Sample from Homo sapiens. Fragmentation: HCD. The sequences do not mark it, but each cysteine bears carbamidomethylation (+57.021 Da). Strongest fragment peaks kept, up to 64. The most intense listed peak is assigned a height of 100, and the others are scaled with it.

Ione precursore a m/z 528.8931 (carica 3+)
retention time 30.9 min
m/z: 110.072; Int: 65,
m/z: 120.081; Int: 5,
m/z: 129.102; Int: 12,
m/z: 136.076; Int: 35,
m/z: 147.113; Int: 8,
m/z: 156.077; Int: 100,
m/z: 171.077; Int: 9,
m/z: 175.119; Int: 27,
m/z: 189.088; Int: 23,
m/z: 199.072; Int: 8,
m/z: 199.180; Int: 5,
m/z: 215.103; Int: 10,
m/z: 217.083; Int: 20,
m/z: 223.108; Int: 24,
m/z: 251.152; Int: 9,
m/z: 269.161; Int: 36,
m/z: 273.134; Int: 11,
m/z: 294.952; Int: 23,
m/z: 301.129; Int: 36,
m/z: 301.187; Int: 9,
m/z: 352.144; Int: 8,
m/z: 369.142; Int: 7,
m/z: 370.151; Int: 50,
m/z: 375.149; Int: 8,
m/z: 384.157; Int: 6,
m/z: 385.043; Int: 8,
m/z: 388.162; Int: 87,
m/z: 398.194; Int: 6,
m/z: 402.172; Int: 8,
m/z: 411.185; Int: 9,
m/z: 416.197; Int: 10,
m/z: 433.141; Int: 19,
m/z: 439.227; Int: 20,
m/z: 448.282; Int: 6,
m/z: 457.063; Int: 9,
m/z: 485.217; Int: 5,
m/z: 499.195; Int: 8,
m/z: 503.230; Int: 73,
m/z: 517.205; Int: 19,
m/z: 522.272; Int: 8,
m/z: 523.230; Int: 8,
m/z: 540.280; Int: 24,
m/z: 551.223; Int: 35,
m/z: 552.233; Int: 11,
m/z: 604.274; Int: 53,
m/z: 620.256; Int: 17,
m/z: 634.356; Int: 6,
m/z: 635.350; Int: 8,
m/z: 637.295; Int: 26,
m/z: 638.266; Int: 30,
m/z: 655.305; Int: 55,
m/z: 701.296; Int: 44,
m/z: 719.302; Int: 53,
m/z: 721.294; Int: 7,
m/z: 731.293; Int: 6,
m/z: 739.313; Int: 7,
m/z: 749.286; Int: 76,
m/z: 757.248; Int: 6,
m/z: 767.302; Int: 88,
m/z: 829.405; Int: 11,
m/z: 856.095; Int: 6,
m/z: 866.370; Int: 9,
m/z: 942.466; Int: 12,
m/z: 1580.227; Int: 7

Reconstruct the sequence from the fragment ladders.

Precursor neutral mass is 1583.657 Da (m/z 528.8931, charge state 3+).

y ladder as read from the C-terminus, with water plus a proton (19.018) as the base:
y1 156.077: +137.059 = H
y2 269.161: +113.084 = L/I
y3 416.197: +147.036 = M(+15.99)
y4 503.230: +87.033 = S
y5 604.274: +101.044 = T
y6 719.302: +115.028 = D
Step from the last y ion to MH+: 865.36 = an unresolved gap

In the b series, reading runs from the N-terminus and begins at a proton (1.007):
b(n) 388.162: +387.155 = an unresolved gap
b(n) 551.223: +163.061 = Y
b(n) 638.266: +87.043 = S
b(n) 767.302: +129.036 = E
b(n) 866.370: +99.068 = V

From these steps alone: [gap 387.155]YSEVDTSM(+15.99)LH. Read L as L or I.

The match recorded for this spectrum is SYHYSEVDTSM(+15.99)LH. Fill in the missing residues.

387.155 = SYH (calculated 387.154)
Its calculated mass is 1583.656 Da, and the precursor gives 1583.657.

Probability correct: 0.99
Fragment assignments: 110.072 = immonium H | 136.076 = immonium Y | 156.077 = y1 | 171.077 = internal TS-H2O | 189.088 = internal TS | 199.072 = internal SE-H2O | 215.103 = internal VD | 217.083 = internal SE | 223.108 = a2 | 251.152 = y2-H2O | 269.161 = y2 | 273.134 = internal YH-CO | 301.129 = internal YH | 370.151 = b3-H2O | 375.149 = b6-H2O^2+ | 384.157 = b6^2+ | 388.162 = b3 | 416.197 = y3 | 439.227 = y4-CH4SO | 485.217 = y4-H2O | 503.230 = y4 | 517.205 = internal HYSE | 523.230 = a4 | 540.280 = y5-CH4SO | 551.223 = b4 | 604.274 = y5 | 620.256 = b5-H2O | 638.266 = b5 | 655.305 = y6-CH4SO | 701.296 = y6-H2O | 719.302 = y6 | 749.286 = b6-H2O | 767.302 = b6 | 866.370 = b7